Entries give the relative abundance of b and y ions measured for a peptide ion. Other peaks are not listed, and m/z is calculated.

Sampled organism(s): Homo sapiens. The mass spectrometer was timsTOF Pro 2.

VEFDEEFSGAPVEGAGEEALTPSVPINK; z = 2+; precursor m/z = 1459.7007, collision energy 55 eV
471.293 (rel. 42) y4
570.361 (rel. 56) y5
620.256 (rel. 77) b5
749.299 (rel. 21) b6
754.446 (rel. 100) y7
855.493 (rel. 38) y8
896.367 (rel. 17) b7
968.578 (rel. 31) y9
983.399 (rel. 34) b8
1111.458 (rel. 38) b10
1208.511 (rel. 29) b11
1307.579 (rel. 39) b12
1436.622 (rel. 12) b13
1564.680 (rel. 71) b15

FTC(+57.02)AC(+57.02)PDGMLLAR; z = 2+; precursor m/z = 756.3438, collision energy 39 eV
246.156 (rel. 14) y2
249.123 (rel. 8) b2
359.240 (rel. 13) y3
409.154 (rel. 10) b3
472.324 (rel. 9) y4
480.191 (rel. 9) b4
603.365 (rel. 5) y5
640.222 (rel. 7) b5
660.386 (rel. 31) y6
737.275 (rel. 7) b6
775.413 (rel. 5) y7
872.466 (rel. 100) y8
909.323 (rel. 8) b8
1032.496 (rel. 27) y9
1040.363 (rel. 8) b9
1103.534 (rel. 23) y10
1263.564 (rel. 9) y11
1266.532 (rel. 5) b11
1364.612 (rel. 14) y12

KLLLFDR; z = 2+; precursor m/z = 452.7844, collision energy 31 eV
355.270 (rel. 11) b3
437.214 (rel. 10) y3
468.354 (rel. 11) b4
550.298 (rel. 59) y4
615.423 (rel. 6) b5
663.382 (rel. 100) y5
776.466 (rel. 85) y6

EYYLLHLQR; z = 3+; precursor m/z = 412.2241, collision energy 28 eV
277.164 (rel. 48) y4 2+
303.178 (rel. 37) y2
333.706 (rel. 35) y5 2+
390.248 (rel. 41) y6 2+
416.262 (rel. 58) y3
471.780 (rel. 29) y7 2+
553.311 (rel. 56) y8 2+
553.320 (rel. 42) y4
666.405 (rel. 100) y5
779.489 (rel. 62) y6

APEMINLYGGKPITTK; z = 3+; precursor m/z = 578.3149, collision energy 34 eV
248.160 (rel. 80) y2
349.208 (rel. 50) y3
401.245 (rel. 61) y8 2+
429.180 (rel. 63) b4
482.777 (rel. 63) y9 2+
542.264 (rel. 37) b5
559.345 (rel. 45) y5
652.882 (rel. 53) y12 2+
744.461 (rel. 100) y7
769.391 (rel. 65) b7
782.924 (rel. 61) y14 2+
801.483 (rel. 75) y8
831.450 (rel. 57) y15 2+
964.546 (rel. 44) y9
1077.630 (rel. 64) y10

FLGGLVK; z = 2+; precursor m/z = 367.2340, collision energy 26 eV
246.181 (rel. 79) y2
261.160 (rel. 97) b2
359.265 (rel. 90) y3
375.203 (rel. 63) b4
416.287 (rel. 86) y4
473.308 (rel. 65) y5
586.392 (rel. 100) y6

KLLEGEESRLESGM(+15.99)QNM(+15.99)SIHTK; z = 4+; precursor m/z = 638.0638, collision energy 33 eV
484.313 (rel. 67) b4
487.740 (rel. 56) y8 2+
498.303 (rel. 40) y4
521.780 (rel. 89) b9 2+
585.336 (rel. 79) y5
642.843 (rel. 66) b11 2+
670.377 (rel. 35) b6
714.870 (rel. 83) b13 2+
732.371 (rel. 55) y6
788.388 (rel. 65) b14 2+
799.420 (rel. 48) b7
846.414 (rel. 100) y7
852.417 (rel. 40) b15 2+
886.452 (rel. 67) b8
940.435 (rel. 57) y16 2+
1033.468 (rel. 91) y18 2+
1097.989 (rel. 78) y19 2+
1178.529 (rel. 43) y10

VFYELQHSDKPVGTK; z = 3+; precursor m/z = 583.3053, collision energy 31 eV
305.182 (rel. 28) y3
484.762 (rel. 42) y9 2+
501.303 (rel. 30) y5
605.333 (rel. 29) y11 2+
629.398 (rel. 26) y6
669.854 (rel. 51) y12 2+
744.425 (rel. 14) y7
751.386 (rel. 100) y13 2+
824.920 (rel. 38) y14 2+
831.457 (rel. 24) y8
968.516 (rel. 31) y9
1096.575 (rel. 28) y10
1247.605 (rel. 3) b10